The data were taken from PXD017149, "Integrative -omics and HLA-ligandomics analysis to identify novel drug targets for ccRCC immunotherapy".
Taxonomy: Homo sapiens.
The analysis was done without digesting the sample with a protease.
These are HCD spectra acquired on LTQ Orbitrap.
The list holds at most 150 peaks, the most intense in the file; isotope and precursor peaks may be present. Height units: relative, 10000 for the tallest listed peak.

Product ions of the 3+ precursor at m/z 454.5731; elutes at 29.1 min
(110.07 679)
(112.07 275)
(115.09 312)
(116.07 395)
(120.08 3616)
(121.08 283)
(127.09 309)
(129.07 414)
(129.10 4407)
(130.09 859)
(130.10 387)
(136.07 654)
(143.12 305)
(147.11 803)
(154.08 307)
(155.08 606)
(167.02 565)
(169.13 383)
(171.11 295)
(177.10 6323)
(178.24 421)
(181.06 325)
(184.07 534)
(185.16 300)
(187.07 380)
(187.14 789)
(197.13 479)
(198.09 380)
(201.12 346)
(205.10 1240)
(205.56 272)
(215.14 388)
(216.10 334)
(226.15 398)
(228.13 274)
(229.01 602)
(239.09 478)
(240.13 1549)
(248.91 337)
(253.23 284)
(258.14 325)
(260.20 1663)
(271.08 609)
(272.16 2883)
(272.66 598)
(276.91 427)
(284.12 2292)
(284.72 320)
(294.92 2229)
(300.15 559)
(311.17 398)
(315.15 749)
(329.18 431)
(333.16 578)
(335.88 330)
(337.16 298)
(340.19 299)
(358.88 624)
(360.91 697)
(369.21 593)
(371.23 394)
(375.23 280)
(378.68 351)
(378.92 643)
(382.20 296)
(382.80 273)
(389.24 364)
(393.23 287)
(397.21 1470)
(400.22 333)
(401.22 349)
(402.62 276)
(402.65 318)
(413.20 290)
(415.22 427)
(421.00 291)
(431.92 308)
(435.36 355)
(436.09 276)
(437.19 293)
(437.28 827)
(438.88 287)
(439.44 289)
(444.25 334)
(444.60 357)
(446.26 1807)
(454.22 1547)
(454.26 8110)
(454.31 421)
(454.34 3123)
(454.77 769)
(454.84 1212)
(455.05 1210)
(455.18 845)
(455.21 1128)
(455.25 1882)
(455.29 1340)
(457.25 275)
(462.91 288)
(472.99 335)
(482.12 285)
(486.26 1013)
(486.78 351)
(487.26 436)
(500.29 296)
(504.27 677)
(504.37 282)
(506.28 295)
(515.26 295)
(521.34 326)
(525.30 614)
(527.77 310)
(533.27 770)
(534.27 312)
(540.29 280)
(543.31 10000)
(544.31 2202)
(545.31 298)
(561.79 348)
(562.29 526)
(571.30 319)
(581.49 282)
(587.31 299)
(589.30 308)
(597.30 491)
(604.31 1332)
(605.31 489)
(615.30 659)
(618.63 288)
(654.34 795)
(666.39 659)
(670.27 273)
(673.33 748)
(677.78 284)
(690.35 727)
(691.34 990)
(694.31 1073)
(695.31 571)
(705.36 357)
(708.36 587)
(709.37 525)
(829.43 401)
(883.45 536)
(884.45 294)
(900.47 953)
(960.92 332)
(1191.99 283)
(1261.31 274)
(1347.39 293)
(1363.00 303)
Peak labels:
543.31,y5+
177.10,a2+
129.10,y1-H2O+
120.08,Imm-F
272.16,y5++
284.12,internal PGE
544.31,y5+ iso1
446.26,y4+
260.20,y2+
240.13,internal EK-H2O
397.21,internal PGEL
604.31,b6+
205.10,b2+
691.34,b7+
900.47,y9+
130.09,y1-NH3+
147.11,y1+
654.34,y6-NH3+
533.27,b5+
673.33,b7-H2O+
525.30,y5-H2O+
155.08,internal PG
272.66,y5++ iso1
300.15,internal GEL
883.45,y9-NH3+
605.31,b6+ iso1
329.18,internal EKA
829.43,y8+
311.17,internal EKA-H2O
371.23,y3-H2O+
130.10,y1-H2O+ iso1
187.07,internal GE
198.09,internal SQ-H2O
389.24,y3+
216.10,internal SQ
400.22,internal EKAA
258.14,internal EK
534.27,b5+ iso1
127.09,internal PG-CO
545.31,y5+ iso2
337.16,b7-H2O++
506.28,y10-NH3++
515.26,b5-H2O+
884.45,y9-NH3+ iso1
121.08,Imm-F iso1
Plausible peptides:
#1 GFEKAASQPGELK (confidence 99%)
Mods: none; Chemical formula: C60H96N16O20; Calculated mass: 1360.6987 Da; Error: -0.9 ppm; Species: Homo sapiens